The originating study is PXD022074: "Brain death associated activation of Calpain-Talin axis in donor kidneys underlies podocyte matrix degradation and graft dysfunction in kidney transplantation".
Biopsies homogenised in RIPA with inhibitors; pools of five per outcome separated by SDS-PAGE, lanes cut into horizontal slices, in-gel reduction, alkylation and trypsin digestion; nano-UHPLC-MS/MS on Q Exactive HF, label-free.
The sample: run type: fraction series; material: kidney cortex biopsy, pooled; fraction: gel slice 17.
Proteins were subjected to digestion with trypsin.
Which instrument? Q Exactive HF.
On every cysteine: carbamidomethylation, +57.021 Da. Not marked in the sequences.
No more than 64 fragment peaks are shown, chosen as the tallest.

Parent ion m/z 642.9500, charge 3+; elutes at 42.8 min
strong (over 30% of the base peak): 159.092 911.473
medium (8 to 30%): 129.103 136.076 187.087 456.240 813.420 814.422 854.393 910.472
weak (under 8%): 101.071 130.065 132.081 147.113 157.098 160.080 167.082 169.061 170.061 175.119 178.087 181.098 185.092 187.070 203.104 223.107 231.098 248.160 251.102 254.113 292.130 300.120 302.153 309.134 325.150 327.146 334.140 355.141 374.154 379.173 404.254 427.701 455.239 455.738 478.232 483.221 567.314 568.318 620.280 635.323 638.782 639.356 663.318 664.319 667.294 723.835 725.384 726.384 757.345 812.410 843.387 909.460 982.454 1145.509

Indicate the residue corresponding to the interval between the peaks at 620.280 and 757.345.
The gap comes to 137.065. The residue that fits is histidine (H), residue mass 137.059.

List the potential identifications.
1. YSTELGMYQPHCGLDR [0.90]

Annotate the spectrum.
175.12  y1
620.28  y5
757.35  y6
379.17  y6++
854.39  y7
427.70  y7++
982.45  y8
1145.51  y9
638.78  y10++
667.29  y11++
723.84  y12++
251.10  b2
483.22  y8-NH3++
334.14  b3-H2O
223.11  a2
302.15  internal LGM
101.07  Q immonium
136.08  Y immonium

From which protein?
Inositol oxygenase (MIOX, Q9UGB7), residues 172 to 187.

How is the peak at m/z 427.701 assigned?
m/z 427.701 is due to y7++, that is, the last 7 residues (PHCGLDR), charge 2+.

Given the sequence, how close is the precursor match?
The m/z should be 642.9539 in theory, so the error is -6.1 ppm.